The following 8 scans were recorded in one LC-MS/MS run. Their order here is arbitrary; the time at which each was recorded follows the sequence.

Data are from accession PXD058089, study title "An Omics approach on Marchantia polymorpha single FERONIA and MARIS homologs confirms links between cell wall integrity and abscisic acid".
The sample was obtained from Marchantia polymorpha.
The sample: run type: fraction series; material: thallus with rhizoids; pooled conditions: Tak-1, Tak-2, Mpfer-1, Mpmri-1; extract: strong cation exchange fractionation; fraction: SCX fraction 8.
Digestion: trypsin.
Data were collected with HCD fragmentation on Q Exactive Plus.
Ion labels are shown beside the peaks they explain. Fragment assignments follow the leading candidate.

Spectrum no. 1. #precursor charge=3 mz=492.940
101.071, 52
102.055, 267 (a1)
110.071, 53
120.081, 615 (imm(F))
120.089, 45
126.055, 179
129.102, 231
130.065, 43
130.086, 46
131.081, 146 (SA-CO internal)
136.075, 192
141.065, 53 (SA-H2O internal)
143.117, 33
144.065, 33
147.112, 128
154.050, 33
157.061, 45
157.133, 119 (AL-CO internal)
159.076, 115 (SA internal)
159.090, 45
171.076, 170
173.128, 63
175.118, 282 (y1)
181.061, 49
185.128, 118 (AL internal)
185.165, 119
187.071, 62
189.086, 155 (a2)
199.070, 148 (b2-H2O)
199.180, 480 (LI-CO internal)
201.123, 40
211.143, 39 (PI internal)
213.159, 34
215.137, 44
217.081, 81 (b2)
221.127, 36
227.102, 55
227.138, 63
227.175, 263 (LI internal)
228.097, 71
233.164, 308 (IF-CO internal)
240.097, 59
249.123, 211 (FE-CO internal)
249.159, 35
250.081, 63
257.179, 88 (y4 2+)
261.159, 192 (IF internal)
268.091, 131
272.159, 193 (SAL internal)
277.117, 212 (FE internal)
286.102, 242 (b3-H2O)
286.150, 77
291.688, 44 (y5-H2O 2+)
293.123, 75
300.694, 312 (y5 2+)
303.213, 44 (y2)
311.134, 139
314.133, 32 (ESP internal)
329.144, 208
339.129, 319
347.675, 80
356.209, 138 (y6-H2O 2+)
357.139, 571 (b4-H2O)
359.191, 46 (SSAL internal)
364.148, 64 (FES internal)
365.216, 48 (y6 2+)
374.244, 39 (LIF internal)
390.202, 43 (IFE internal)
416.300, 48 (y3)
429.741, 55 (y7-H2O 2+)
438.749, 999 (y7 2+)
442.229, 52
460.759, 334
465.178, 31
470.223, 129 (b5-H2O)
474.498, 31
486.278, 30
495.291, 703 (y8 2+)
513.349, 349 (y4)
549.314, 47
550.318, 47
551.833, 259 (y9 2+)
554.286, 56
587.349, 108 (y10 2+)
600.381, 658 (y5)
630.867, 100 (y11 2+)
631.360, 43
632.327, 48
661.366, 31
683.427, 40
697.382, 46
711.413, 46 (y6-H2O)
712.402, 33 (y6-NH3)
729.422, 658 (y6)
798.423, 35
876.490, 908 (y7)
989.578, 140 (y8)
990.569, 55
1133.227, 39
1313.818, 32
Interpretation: ESSALIFESPIKR
Match confidence: 0.99
Retention time: 70.8 min

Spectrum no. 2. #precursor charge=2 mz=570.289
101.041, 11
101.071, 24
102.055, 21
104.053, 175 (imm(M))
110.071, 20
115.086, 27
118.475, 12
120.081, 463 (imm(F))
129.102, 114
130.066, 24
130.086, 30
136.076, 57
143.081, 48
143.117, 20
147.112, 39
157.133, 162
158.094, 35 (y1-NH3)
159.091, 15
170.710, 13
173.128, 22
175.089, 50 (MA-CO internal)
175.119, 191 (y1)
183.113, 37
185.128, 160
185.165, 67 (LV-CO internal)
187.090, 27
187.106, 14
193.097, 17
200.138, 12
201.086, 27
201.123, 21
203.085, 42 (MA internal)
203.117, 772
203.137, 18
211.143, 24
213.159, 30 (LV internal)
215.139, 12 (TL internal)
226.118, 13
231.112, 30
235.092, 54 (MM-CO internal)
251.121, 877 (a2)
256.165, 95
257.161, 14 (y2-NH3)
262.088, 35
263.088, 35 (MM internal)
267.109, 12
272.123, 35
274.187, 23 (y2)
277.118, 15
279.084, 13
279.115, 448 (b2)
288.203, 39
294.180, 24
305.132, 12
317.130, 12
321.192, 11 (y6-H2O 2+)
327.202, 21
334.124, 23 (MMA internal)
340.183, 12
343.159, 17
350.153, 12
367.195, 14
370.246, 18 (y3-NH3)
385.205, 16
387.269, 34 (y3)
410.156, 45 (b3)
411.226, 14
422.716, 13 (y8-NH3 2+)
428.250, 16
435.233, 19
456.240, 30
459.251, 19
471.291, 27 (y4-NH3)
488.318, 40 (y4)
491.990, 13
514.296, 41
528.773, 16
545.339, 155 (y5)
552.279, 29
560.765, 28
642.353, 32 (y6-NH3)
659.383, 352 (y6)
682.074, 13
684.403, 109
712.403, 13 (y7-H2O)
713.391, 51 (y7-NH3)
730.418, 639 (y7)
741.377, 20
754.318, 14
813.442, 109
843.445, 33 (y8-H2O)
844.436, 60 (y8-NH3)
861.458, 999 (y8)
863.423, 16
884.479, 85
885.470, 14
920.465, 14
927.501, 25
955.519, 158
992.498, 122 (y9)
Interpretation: FMMANGTLVR
Match confidence: 0.99
Retention time: 66.5 min

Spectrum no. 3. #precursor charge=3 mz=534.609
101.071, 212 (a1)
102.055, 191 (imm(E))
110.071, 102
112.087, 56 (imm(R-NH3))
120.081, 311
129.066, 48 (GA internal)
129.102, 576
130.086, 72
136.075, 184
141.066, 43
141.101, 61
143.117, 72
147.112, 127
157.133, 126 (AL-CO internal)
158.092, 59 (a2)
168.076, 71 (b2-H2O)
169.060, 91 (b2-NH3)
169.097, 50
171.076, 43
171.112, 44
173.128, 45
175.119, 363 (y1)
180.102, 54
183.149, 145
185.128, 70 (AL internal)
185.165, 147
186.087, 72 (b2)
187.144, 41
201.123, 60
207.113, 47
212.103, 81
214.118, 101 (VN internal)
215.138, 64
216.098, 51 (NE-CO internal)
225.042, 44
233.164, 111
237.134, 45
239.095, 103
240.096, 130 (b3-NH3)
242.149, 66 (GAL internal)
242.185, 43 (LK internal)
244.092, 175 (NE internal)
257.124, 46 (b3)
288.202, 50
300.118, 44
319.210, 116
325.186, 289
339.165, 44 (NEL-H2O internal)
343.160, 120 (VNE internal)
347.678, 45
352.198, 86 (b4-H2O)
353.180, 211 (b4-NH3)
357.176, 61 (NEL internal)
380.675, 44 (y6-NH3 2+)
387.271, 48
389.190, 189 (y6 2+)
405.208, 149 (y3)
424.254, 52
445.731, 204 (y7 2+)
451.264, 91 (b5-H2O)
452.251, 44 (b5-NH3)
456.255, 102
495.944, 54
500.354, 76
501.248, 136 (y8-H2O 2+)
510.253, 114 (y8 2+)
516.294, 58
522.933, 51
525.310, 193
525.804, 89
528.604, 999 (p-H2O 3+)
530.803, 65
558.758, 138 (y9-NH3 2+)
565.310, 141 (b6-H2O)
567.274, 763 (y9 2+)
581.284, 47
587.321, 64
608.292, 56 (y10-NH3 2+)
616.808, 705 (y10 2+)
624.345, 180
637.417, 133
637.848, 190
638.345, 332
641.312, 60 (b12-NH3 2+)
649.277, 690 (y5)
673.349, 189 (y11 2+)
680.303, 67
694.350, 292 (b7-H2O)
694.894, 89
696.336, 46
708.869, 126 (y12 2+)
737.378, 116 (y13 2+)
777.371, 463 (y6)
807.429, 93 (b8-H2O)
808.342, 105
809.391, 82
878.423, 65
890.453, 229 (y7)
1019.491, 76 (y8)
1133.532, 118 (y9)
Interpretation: QGALVNELKDETER
Match confidence: 0.99
Retention time: 57.1 min

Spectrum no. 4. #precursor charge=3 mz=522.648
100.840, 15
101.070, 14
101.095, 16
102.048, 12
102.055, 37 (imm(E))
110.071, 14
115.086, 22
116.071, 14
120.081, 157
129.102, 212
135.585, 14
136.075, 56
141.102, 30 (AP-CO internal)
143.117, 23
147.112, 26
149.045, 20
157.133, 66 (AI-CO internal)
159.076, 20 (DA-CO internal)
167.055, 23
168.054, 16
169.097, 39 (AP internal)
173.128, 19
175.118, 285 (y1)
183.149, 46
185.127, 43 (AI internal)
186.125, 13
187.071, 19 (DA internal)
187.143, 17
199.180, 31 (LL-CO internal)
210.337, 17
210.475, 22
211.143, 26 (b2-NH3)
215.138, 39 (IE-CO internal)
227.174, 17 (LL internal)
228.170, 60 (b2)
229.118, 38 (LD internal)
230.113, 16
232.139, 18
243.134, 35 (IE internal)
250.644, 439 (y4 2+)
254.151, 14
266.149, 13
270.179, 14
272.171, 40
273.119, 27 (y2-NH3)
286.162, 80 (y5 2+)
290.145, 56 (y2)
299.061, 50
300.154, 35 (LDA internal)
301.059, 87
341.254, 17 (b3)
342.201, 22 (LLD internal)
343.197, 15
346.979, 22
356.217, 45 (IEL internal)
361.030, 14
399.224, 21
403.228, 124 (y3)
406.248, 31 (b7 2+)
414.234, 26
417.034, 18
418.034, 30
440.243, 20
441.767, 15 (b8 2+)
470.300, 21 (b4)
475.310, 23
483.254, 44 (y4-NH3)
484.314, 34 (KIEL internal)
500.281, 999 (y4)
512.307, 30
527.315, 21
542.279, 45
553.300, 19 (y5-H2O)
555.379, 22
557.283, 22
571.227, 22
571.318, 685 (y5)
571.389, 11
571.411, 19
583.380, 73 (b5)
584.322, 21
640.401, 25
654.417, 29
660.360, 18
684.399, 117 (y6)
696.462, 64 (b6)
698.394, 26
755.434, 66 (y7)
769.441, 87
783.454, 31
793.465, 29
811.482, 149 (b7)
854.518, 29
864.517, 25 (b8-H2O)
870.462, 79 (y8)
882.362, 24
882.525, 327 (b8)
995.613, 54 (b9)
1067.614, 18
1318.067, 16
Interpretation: VKIELLDAIAPLDR
Match confidence: 0.98
Retention time: 87.4 min

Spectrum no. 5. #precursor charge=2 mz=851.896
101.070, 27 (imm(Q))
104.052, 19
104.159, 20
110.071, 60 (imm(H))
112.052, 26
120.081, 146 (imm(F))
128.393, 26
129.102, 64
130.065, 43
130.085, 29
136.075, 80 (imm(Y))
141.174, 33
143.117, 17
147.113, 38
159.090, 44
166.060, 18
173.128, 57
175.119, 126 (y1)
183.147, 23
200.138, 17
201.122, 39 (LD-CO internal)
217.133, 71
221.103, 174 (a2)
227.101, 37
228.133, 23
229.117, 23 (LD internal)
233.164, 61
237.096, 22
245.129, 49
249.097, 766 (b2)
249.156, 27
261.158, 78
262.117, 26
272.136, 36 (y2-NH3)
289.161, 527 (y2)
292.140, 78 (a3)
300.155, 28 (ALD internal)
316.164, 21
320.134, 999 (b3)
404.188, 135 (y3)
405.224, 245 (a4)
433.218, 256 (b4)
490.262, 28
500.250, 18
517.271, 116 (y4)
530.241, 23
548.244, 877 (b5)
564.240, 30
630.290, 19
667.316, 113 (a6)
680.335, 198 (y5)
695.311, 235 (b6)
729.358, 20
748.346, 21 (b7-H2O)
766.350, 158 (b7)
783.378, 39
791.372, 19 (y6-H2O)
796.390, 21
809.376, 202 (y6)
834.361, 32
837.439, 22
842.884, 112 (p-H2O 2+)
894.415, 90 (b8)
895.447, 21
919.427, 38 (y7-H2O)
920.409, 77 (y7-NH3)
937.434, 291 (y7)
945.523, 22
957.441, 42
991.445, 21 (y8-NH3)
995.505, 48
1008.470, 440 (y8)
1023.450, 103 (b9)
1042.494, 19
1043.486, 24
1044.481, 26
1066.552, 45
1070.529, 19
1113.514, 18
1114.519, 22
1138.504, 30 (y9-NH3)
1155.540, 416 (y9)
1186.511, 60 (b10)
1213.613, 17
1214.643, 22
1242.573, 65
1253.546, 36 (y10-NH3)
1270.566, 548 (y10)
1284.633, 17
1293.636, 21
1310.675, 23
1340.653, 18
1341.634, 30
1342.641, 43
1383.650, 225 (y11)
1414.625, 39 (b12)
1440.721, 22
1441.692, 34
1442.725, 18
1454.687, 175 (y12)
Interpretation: (pyro)-QHALDFAQEYLDNR
Match confidence: 0.99
Retention time: 84.4 min

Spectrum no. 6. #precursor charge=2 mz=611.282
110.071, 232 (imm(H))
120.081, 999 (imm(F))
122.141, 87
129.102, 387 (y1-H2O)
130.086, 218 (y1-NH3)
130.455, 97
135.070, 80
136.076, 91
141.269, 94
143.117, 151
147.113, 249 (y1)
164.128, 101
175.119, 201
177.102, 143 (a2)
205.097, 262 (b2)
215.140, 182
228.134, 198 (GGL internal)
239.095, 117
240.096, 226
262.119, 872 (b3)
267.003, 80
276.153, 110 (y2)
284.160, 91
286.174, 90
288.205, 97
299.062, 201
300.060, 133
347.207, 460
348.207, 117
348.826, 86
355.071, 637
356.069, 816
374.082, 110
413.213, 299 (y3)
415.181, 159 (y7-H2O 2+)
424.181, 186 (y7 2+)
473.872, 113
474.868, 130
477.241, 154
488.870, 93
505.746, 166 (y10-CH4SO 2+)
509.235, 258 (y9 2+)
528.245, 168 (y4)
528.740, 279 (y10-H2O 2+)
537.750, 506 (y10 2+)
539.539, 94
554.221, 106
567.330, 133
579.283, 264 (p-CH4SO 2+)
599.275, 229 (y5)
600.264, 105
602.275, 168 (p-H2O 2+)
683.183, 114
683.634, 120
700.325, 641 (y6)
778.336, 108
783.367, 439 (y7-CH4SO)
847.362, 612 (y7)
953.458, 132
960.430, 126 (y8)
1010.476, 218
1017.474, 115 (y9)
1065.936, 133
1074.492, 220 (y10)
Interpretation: FGGLM(ox)TADHEK
Match confidence: 0.99
Retention time: 28.6 min

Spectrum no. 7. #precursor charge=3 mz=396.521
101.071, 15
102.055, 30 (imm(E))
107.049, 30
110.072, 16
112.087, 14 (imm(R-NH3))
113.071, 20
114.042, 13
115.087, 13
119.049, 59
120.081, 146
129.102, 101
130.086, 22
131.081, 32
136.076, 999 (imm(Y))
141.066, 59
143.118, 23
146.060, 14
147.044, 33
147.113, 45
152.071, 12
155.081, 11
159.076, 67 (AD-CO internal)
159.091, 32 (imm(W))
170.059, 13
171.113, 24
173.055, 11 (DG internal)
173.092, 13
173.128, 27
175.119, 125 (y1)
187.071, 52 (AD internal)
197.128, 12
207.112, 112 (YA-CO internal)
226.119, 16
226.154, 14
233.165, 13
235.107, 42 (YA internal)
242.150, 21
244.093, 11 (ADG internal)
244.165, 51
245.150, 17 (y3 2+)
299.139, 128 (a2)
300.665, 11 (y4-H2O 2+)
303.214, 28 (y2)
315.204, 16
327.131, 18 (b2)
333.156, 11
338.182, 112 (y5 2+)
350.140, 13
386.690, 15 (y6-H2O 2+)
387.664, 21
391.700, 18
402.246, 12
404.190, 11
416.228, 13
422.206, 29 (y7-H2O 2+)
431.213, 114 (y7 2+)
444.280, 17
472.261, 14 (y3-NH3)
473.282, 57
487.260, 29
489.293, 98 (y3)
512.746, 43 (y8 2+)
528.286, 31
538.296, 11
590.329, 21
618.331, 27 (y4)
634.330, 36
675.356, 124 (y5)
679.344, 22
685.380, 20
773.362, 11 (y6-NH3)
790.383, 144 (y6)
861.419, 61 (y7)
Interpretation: YYADGEWKR
Match confidence: 0.99
Retention time: 35.3 min

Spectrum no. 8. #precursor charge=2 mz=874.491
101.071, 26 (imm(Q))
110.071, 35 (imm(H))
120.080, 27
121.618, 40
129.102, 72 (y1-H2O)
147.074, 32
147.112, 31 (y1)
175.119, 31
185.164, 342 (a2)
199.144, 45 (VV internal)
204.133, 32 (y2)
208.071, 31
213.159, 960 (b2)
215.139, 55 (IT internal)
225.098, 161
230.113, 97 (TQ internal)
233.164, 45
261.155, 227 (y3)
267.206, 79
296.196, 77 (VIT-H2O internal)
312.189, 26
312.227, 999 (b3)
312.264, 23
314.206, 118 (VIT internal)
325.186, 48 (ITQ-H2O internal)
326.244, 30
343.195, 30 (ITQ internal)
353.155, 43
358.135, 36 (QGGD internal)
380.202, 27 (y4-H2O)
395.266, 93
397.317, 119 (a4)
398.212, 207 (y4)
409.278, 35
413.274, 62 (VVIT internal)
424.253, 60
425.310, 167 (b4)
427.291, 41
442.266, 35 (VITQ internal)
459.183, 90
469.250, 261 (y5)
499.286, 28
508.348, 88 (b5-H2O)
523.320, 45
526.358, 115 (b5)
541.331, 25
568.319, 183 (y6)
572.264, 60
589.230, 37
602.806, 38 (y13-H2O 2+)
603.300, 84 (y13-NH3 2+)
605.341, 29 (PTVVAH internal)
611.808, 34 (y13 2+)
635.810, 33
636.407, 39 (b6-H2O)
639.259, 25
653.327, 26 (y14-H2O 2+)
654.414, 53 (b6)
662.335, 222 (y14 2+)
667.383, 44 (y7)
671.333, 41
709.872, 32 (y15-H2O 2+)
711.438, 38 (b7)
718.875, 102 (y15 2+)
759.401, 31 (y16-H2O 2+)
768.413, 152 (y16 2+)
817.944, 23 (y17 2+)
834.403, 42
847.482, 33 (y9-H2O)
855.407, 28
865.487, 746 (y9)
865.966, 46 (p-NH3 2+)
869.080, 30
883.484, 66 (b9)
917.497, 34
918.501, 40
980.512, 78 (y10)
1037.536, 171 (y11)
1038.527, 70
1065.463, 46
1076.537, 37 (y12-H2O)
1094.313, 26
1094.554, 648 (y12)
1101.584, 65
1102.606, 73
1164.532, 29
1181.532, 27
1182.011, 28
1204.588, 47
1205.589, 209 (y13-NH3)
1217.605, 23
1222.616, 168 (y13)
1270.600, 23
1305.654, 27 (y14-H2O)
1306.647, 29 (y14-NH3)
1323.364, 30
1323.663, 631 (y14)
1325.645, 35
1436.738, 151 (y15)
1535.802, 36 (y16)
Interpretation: IVVITQGGDPTVVAHGGK
Match confidence: 0.99
Retention time: 58.3 min